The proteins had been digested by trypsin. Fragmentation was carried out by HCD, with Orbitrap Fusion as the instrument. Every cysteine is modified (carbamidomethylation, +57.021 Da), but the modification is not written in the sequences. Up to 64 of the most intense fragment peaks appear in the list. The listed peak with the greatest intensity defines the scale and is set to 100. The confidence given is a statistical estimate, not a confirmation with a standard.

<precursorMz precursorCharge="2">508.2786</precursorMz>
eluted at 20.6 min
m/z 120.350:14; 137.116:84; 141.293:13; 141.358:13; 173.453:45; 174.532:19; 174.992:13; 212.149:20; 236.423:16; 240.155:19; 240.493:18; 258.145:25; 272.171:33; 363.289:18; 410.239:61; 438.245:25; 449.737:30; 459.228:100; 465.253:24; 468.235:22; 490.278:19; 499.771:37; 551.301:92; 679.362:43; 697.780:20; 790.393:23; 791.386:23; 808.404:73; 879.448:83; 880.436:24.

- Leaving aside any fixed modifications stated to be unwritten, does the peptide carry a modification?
  Modified: yes (a heavy SILAC label on K1 and a heavy SILAC label on K10).

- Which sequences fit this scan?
  K(+8.01)AEGAPNQGK(+8.01) (secure)

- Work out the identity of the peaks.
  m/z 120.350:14 [unknown]; 137.116:84 [y1-H2O]; 141.293:13 [unknown]; 141.358:13 [unknown]; 173.453:45 [unknown]; 174.532:19 [unknown]; 174.992:13 [unknown]; 212.149:20 [y2]; 236.423:16 [unknown]; 240.155:19 [unknown]; 240.493:18 [unknown]; 258.145:25 [unknown]; 272.171:33 [unknown]; 363.289:18 [unknown]; 410.239:61 [unknown]; 438.245:25 [unknown]; 449.737:30 [unknown]; 459.228:100 [unknown]; 465.253:24 [b5]; 468.235:22 [unknown]; 490.278:19 [unknown]; 499.771:37 [parent-NH3++]; 551.301:92 [y5]; 679.362:43 [y7]; 697.780:20 [unknown]; 790.393:23 [y8-H2O]; 791.386:23 [y8-NH3]; 808.404:73 [y8]; 879.448:83 [y9]; 880.436:24 [unknown].

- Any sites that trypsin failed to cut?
  The peptide contains none.

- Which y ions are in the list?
  y2, y5, y7, y8 and y9.

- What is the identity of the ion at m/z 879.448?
  The m/z 879.448 peak is y9, meaning the last 9 residues (AEGAPNQGK), charge 1+.

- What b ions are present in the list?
  b5.